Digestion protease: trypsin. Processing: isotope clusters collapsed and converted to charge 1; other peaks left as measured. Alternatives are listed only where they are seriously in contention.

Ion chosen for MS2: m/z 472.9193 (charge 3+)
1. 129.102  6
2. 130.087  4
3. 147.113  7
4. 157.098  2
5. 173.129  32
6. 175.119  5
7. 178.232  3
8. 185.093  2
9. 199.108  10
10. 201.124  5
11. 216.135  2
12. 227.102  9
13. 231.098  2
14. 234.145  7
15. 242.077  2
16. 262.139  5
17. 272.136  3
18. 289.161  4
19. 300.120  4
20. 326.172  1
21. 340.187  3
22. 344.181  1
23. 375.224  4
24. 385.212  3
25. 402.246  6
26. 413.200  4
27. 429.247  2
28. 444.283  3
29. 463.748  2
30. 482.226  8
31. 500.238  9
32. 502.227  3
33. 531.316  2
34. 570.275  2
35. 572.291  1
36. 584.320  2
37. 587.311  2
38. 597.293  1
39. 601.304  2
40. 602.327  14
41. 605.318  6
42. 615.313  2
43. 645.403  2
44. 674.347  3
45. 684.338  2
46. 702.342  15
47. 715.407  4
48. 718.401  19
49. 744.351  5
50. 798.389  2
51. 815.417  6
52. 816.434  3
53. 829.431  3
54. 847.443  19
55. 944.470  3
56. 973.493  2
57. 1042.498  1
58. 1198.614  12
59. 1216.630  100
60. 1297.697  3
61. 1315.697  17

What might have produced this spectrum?
  TVSREELEALNR 0.99

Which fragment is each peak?
a2 at 173.13 | y1 at 175.12 | b2 at 201.12 | y2-NH3 at 272.14 | y2 at 289.16 | y3 at 402.25 | int. SREE at 502.23 | y5-H2O at 584.32 | y5 at 602.33 | a6 at 674.35 | b6-H2O at 684.34 | b6 at 702.34 | y6 at 715.41 | b8 at 944.47 | y8 at 973.49 | y10-H2O at 1198.61 | y10 at 1216.63 | y11-H2O at 1297.70 | y11 at 1315.70

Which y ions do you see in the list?
y1, y2, y3, y5, y6, y8, y10 and y11.